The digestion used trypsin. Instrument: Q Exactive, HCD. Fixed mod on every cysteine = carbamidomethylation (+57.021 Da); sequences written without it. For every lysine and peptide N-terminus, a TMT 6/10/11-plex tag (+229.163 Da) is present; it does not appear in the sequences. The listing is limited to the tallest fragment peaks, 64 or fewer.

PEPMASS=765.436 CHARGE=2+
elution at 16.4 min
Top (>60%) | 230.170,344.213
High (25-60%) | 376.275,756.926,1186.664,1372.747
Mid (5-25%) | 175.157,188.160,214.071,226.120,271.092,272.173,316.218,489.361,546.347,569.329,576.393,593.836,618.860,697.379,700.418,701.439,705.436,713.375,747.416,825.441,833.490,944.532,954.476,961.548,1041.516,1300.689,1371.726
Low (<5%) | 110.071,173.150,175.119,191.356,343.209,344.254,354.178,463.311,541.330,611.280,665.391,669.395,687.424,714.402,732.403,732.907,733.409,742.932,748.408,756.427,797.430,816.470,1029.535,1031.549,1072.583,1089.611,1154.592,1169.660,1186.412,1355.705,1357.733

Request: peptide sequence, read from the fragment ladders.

The precursor appears at m/z 765.436 with charge 2+; its neutral mass is 1528.857 Da.

In the y series, reading runs from the C-terminus and begins at water plus a proton (19.018):
y1 376.275: +357.257 = K(+229.16)
y2 489.361: +113.086 = L/I
y3 576.393: +87.032 = S
y4 705.436: +129.043 = E
y5 833.490: +128.054 = Q
y6 961.548: +128.058 = Q
y7 1089.611: +128.063 = Q
y8 1186.664: +97.053 = P
Remaining mass between the last y ion and MH+: 343.20 = N with the terminal +229.16

b ions: N-terminus first, starting mass one proton (1.007):
b1 344.213: +343.206 = N with the terminal +229.16
b3 569.329: +225.116 = possibly P + Q (order not shown)
b4 697.379: +128.050 = Q
b5 825.441: +128.062 = Q
b6 954.476: +129.035 = E
b7 1041.516: +87.040 = S
b8 1154.592: +113.076 = L/I
Gap between the last b ion and the whole peptide (MH+, less water): 357.26 = K(+229.16)

Record: peptide NPQQQESLK, matched; mass 1528.862 Da, calculated. The ladders do not distinguish L from I.

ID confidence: 99%
Fragment annotation: cleaved tag 230.170, b1 344.213, y8 1186.664, y1 376.275, precursor-NH3(2+) 756.926, a1 316.218, y3 576.393, y4 705.436, y6 961.548, y5 833.490, b4 697.379, int. PQ 226.120, b5 825.441, b3 569.329, y2 489.361, y6-NH3 944.532, b7 1041.516, y8(2+) 593.836, b6 954.476, int. PQQ 354.178, precursor-H2O(2+) 756.427, a3 541.330, y7-NH3 1072.583, y5-NH3 816.470, y7 1089.611, y4-H2O 687.424, b8 1154.592, int. PQQQE 611.280